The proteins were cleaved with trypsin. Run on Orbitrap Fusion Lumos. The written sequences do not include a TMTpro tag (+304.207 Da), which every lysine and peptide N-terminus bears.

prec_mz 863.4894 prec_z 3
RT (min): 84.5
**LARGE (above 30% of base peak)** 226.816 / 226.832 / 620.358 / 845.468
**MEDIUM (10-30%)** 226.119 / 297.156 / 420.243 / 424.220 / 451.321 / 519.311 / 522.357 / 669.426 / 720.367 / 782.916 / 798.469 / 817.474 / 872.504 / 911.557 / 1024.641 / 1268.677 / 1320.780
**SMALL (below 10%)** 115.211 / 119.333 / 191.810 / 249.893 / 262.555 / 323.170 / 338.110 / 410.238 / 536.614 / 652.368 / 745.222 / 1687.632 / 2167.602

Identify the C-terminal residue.
Lysine, written K.

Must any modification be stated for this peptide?
Modifications to report: none.

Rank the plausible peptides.
#1 DVTPQPPQTPQALLEFAK	firm, 99%

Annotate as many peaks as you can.
451.321: y1 +K | 522.357: y2 +A | 669.426: y3 +F | 798.469: y4 +E | 911.557: y5 +L | 1024.641: y6 +L | 1320.780: y9 +PQA | 872.504: y13 2+ | 420.243: b1 +D | 519.311: b2 +V | 620.358: b3 +T | 845.468: b5 +PQ | 1268.677: b9 | 817.474: a5 | 226.119: PQ internal | 297.156: PQA internal | 323.170: PQP internal | 410.238: PQAL internal | 424.220: TPQP internal | 652.368: PQALLE internal

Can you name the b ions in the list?
b1, b2, b3, b5 and b9.

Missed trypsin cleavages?
None.